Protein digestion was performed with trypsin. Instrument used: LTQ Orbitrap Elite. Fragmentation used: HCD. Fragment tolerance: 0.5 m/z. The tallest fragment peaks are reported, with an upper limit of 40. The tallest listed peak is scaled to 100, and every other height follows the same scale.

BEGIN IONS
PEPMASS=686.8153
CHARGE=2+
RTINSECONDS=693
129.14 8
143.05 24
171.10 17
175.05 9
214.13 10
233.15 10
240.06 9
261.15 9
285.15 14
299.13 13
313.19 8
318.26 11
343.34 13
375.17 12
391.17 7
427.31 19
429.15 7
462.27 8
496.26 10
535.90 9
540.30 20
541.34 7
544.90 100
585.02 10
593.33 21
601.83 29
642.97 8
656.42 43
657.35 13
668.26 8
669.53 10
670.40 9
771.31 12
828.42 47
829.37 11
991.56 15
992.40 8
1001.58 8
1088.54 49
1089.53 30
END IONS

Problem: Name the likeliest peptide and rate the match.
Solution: AVNPYGDGHASER, probability 0.99

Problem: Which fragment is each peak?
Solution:
| m/z | ion |
|---|---|
| 143.05 | a2+ |
| 171.10 | b2+ |
| 175.05 | y1+ |
| 285.15 | b3+ |
| 391.17 | y3+ |
| 462.27 | y4+ |
| 496.26 | y9++ |
| 544.90 | y10++ |
| 601.83 | y11++ |
| 656.42 | y6+ |
| 657.35 | y6+ M+1 |
| 771.31 | y7+ |
| 828.42 | y8+ |
| 829.37 | y8+ M+1 |
| 991.56 | y9+ |
| 992.40 | y9+ M+1 |
| 1088.54 | y10+ |
| 1089.53 | y10+ M+1 |

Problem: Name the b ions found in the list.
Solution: b2 and b3.